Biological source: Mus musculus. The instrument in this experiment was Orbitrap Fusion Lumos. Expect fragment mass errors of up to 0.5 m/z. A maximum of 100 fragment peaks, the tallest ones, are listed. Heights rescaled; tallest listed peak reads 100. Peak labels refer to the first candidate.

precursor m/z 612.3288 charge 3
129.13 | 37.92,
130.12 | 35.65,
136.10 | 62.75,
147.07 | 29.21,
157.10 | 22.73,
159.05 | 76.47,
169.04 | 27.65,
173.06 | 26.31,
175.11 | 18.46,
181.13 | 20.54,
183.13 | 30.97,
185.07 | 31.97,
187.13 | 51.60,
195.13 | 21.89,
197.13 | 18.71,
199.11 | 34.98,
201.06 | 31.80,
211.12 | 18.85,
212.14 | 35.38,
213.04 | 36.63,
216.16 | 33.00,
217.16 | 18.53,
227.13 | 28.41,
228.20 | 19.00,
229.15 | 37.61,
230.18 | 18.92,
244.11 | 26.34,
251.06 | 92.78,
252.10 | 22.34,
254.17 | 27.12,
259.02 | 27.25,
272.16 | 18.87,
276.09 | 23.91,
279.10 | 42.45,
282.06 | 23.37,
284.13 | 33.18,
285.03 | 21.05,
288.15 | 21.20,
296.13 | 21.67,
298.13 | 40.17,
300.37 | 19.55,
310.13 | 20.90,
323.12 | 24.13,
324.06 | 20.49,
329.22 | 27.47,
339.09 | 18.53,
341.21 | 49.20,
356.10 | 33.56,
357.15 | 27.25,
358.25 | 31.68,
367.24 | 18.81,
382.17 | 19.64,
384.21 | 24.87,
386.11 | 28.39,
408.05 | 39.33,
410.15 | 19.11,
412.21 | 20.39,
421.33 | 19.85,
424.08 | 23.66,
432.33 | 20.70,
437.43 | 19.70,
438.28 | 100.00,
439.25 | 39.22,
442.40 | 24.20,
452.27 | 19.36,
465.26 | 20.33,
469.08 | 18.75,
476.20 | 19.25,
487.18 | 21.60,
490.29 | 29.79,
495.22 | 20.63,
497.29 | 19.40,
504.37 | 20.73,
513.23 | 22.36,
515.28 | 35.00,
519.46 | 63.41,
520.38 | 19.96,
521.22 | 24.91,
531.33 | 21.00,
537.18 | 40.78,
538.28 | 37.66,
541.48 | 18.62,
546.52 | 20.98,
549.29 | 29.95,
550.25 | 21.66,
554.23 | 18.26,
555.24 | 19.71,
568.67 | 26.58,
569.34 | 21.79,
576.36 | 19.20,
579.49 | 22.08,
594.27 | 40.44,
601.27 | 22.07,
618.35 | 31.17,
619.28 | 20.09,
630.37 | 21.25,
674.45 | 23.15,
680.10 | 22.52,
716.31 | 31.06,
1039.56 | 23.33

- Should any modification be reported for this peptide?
  Yes. To report: phosphorylation on T13.

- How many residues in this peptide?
  Its length is 17 residues.

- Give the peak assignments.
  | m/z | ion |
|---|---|
| 438.28 | y4 |
| 159.05 | a2 |
| 187.13 | b2 |
| 341.21 | y3 |
| 439.25 | y4 isotope |
| 129.13 | y1-H2O |
| 515.28 | b5 |
| 618.35 | y6-H3PO4 |
| 716.31 | y6 |
| 147.07 | y1 |
| 244.11 | y2 |
| 521.22 | y5-H3PO4 |
| 384.21 | b4-H2O |
| 1039.56 | y9 |
| 601.27 | y5-H2O |
| 497.29 | b5-H2O |

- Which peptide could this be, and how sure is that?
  {"SVSQLPSPPLLPT[+79.9663]PPPK": "very high, 99%"}

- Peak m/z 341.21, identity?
  The signal at m/z 341.21 corresponds to y3, namely the last 3 residues (PPK), charge 1+.

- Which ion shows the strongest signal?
  m/z 438.28 is y4: the last 4 residues (PPPK), charge 1+.